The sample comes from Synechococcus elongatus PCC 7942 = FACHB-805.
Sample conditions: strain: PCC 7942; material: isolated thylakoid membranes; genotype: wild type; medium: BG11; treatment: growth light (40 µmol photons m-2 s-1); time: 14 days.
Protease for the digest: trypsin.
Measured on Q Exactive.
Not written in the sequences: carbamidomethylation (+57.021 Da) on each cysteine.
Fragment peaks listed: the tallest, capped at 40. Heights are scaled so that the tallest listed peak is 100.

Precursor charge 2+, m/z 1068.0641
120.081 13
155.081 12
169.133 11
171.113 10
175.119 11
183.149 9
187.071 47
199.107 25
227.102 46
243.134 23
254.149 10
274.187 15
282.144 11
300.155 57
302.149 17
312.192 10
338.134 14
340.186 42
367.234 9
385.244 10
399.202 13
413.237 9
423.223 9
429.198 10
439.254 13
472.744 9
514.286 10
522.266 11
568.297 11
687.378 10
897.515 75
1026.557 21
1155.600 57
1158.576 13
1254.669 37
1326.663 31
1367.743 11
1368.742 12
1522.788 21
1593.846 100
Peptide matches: {"EGLLEPELVEEPLGQVEVR": 0.99}
Modifications: none
Elemental formula: C94H155N23O33
Calculated mass: 2134.1158 Da
Precursor mass error: -1.0 ppm
Matched intensity: 74%
Neutral mass: 2134.114 Da
Assigned peaks:
| m/z | ion |
|---|---|
| 171.113 | int. GL |
| 175.119 | y1 |
| 187.071 | b2 |
| 199.107 | int. EP-CO |
| 227.102 | int. EP |
| 243.134 | int. LE |
| 274.187 | y2 |
| 282.144 | b3-H2O |
| 300.155 | b3 |
| 340.186 | int. LEP |
| 385.244 | a4 |
| 413.237 | b4 |
| 439.254 | int. PELV |
| 568.297 | int. PELVE |
| 687.378 | y6 |
| 897.515 | y8 |
| 1026.557 | y9 |
| 1155.600 | y10 |
| 1254.669 | y11 |
| 1367.743 | y12 |
| 1368.742 | y12 M+1 |
| 1593.846 | y14 |